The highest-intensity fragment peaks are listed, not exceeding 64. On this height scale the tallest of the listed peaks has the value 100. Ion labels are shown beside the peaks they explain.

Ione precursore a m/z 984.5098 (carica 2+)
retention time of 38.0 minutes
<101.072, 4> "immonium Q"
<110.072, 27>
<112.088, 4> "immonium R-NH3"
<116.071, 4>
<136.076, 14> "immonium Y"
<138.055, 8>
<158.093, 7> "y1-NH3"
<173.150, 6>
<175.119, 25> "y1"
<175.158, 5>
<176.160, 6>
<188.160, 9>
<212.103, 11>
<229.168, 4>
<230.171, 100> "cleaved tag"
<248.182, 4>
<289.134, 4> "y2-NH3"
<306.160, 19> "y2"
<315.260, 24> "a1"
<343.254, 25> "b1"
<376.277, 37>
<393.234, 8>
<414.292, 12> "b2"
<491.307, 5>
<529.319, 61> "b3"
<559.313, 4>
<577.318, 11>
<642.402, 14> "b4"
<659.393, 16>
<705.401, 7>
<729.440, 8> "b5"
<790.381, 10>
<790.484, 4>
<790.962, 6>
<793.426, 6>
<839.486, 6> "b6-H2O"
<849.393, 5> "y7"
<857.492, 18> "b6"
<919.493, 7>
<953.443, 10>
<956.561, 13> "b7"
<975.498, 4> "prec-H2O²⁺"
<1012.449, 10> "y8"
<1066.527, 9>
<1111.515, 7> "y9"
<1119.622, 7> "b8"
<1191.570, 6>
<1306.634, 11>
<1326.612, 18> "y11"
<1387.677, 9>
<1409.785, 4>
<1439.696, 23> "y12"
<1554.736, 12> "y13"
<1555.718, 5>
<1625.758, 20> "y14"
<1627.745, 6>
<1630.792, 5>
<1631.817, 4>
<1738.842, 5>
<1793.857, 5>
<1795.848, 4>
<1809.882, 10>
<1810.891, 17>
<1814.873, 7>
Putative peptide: [+229.1629]-IADISQVYTQNAEMR
Estimated probability: 0.99
Alternatives: none found
Formula: C81[13C]4H139N22[15N]O28S
Calculated mass: 1966.9985 Da
Precursor error: +3.3 ppm
Protein: Proteasome subunit alpha type-6 (PSMA6, P60900)
Protein positions: 118-132
Measured neutral mass: 1967.005 Da
Order not shown by the fragments: T9-E13

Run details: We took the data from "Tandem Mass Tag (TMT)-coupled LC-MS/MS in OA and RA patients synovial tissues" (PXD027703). The biological material was derived from Homo sapiens. Sample details: run type: fraction series; material: synovial tissue; mixed groups: rheumatoid arthritis pools and osteoarthritis pools; extract: high pH reversed-phase peptide fraction. Proteolysis: trypsin. The mass spectrometer used was Q Exactive, with HCD as the fragmentation method.